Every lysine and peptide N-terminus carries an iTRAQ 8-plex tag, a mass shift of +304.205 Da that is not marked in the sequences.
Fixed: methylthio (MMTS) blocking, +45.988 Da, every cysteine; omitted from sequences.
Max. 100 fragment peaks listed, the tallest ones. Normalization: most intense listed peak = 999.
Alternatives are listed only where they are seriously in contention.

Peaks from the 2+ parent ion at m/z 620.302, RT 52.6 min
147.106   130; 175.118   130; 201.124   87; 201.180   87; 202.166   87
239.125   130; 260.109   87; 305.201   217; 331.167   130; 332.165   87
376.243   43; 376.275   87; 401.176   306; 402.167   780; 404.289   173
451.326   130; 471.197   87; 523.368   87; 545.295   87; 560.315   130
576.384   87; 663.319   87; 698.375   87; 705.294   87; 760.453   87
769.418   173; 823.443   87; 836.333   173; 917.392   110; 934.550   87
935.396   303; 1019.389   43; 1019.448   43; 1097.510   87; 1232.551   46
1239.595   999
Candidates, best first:
1) VMYAFCR (90%)
Modifications: only the fixed ones
Elemental formula: C48[13C]7H86N13[15N]O12S3
Calculated mass: 1238.5917 Da
Intensity explained: 32%
Backbone bonds with an ion: 5 of 6
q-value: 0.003
Protein's organism: Homo sapiens
Neutral mass: 1238.589 Da
Marked peaks:
175.12	y1
404.29	b1
698.38	b3
705.29	y5
769.42	b4
836.33	y6
1239.60	p

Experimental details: In terms of species, the sample is from Homo sapiens. Recorded for this sample: strain: Calu-3; material: cells. Protease: trypsin. The measurements were made on TripleTOF 5600.